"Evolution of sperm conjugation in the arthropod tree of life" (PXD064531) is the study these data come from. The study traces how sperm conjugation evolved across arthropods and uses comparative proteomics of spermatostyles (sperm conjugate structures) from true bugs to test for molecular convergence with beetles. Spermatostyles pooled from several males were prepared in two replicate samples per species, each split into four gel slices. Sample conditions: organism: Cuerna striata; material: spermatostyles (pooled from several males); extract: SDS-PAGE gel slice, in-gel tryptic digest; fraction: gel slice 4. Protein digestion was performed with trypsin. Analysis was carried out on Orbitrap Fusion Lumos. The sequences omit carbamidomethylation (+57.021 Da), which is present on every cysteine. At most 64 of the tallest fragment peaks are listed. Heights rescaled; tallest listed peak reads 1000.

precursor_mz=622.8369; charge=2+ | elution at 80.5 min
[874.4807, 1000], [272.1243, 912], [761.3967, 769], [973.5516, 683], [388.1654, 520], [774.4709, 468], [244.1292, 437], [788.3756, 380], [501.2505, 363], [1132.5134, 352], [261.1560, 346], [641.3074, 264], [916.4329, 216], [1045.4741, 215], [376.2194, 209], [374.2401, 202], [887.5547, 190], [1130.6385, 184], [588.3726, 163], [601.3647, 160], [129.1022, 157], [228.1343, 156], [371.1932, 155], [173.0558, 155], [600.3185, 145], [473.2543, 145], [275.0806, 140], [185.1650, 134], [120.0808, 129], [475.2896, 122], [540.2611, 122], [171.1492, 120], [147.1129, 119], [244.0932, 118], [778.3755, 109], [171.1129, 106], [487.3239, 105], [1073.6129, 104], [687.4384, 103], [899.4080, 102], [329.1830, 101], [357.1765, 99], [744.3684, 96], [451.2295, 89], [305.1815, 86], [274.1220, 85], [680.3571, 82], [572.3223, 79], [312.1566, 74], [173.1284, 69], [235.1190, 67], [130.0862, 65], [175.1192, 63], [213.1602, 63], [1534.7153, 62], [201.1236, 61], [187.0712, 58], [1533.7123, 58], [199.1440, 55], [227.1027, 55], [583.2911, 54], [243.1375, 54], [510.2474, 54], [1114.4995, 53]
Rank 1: DGVVLCNLINK
Est. probability: 99%
Elemental formula: C53H93N15O17S
Calculated monoisotopic mass: 1243.6595 Da
Explained intensity: 56%
Backbone bonds with an ion: 9 of 10
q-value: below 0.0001
Precursor neutral mass: 1243.659 Da
Fragment ions:
129.10,y1-H2O
130.09,y1-NH3
147.11,y1
171.15,internal-VV-CO
173.06,b2
185.17,internal-VL-CO
199.14,internal-VV
213.16,internal-VL
244.13,a3
261.16,y2
272.12,b3
274.12,internal-LC
275.08,internal-CN
371.19,b4
374.24,y3
388.17,internal-LCN
487.32,y4
501.25,internal-LCNL
601.36,y5
744.37,y6-NH3
761.40,y6
874.48,y7
973.55,y8
Likely co-fragmented peptide: LGGELSVLVAGTK (2+, m/z 622.37): b2 171.11, b3 228.13, y3 305.18, b4 357.18, y4 376.22, y5 475.29, y6 588.37, y7 687.44, y8 774.47, y9 887.55, y12 1130.64